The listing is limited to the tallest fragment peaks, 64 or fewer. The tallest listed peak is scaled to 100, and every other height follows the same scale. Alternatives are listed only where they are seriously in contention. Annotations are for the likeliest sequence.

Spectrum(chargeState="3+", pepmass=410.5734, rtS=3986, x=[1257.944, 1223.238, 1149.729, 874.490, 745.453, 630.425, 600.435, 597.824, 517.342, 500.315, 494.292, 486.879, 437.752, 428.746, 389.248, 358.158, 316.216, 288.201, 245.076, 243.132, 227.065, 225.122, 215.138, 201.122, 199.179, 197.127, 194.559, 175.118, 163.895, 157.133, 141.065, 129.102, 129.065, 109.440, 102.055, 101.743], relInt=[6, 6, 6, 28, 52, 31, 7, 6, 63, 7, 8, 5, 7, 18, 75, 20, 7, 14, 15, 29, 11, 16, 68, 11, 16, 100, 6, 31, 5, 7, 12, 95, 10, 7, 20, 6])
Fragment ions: a1 102.055, y1 175.118, a2 215.138, b2-H2O 225.122, internal-ED-H2O 227.065, b2 243.132, internal-ED 245.076, y2 288.201, internal-IED 358.158, y3 389.248, y7-H2O++ 428.746, y7++ 437.752, y8++ 494.292, y4-NH3 500.315, y4 517.342, y5 630.425, y6 745.453, y7 874.490
Peptide call: ELIEDLKTLR
Match probability: 0.99
PTMs: none
Intensity explained: 62%
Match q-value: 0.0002
Protein's organism: Homo sapiens
Stretches of unproven order: E1-L2

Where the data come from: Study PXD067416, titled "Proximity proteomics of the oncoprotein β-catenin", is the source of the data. Sample organism: Homo sapiens. Sample details: strain: HEK293T; material: cells, streptavidin pull-down of biotinylated proteins; treatment: biotin; dose: 500 µM biotin; time: 0.5 h biotin labelling; medium: DMEM with 10% fetal bovine serum. Peptides were generated by digestion with trypsin. Spectra from LTQ Orbitrap Velos, fragmentation method HCD.